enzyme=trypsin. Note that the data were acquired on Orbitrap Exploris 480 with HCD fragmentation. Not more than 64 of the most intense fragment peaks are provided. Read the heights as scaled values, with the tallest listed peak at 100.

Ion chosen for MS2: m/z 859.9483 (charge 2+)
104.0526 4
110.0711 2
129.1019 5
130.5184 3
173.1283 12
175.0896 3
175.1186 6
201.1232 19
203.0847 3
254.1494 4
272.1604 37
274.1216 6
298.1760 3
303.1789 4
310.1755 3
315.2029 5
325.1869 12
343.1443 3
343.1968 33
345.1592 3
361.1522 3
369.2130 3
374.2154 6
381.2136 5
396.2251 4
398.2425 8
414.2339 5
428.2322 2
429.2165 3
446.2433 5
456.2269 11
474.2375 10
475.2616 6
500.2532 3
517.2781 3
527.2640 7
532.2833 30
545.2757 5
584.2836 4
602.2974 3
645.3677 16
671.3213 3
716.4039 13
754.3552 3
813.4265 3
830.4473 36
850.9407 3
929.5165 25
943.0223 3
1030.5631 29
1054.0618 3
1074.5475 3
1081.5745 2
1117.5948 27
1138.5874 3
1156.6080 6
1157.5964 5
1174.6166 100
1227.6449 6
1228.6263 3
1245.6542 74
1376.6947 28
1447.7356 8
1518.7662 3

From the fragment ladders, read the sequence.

From precursor m/z 859.9483 and charge 2+, the neutral mass comes to 1717.882 Da.

Reading from the C-terminal end, the y series starts at water plus a proton (19.018):
y1 175.1186: +156.1008 = R
y2 303.1789: +128.0603 = Q
y3 374.2154: +71.0365 = A
y4 475.2616: +101.0462 = T
y5 532.2833: +57.0217 = G
y6 645.3677: +113.0844 = L/I
y7 716.4039: +71.0362 = A
y8 830.4473: +114.0434 = N
y9 929.5165: +99.0692 = V
y10 1030.5631: +101.0466 = T
y11 1117.5948: +87.0317 = S
y12 1174.6166: +57.0218 = G
y13 1245.6542: +71.0376 = A
y14 1376.6947: +131.0405 = M
y15 1447.7356: +71.0409 = A
y16 1518.7662: +71.0306 = A
Intact peptide (MH+) less the final y ion: 200.12 = maybe L/I + S, or T + V; order not shown

b series, N-terminal end first, starting from the mass of a proton (1.007):
b2 201.1232: +200.1159 = maybe L/I + S, or T + V; order not shown
b3 272.1604: +71.0372 = A
b4 343.1968: +71.0364 = A
b5 474.2375: +131.0407 = M
b6 545.2757: +71.0382 = A
b7 602.2974: +57.0217 = G

That gives <200.1159>AAMAGSTVNALGTAQR; these steps do not settle the rest. L stands for leucine or isoleucine, which have the same mass.

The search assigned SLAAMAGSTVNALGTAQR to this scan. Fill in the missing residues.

Gap 200.1159 -> SL (200.116)
Whole peptide: calculated 1717.878 Da, measured 1717.882.

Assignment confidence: near certain
Identified fragments: 1174.6166 y(12)+; 1245.6542 y(13)+; 272.1604 b(3)+; 830.4473 y(8)+; 343.1968 b(4)+; 532.2833 y(5)+; 1030.5631 y(10)+; 1376.6947 y(14)+; 1117.5948 y(11)+; 929.5165 y(9)+; 201.1232 b(2)+; 645.3677 y(6)+; 716.4039 y(7)+; 173.1283 a(2)+; 325.1869 b(4)-H2O+; 456.2269 b(5)-H2O+; 474.2375 b(5)+; 398.2425 int VNAL; 1447.7356 y(15)+; 527.2640 b(6)-H2O+; 374.2154 y(3)+; 1156.6080 y(12)-H2O+; 274.1216 int AAM; 475.2616 y(4)+; 175.1186 y(1)+; 1227.6449 y(13)-H2O+; 545.2757 b(6)+; 1157.5964 y(12)-NH3+; 315.2029 a(4)+; 446.2433 a(5)+; 254.1494 b(3)-H2O+; 104.0526 immonium M; 303.1789 y(2)+; 584.2836 b(7)-H2O+; 203.0847 int AM; 1518.7662 y(16)+; 671.3213 b(8)-H2O+; 602.2974 b(7)+; 345.1592 int AAMA; 850.9407 p-H2O++; 1228.6263 y(13)-NH3+; 813.4265 y(8)-NH3+; 175.0896 int AM-CO; 517.2781 a(6)+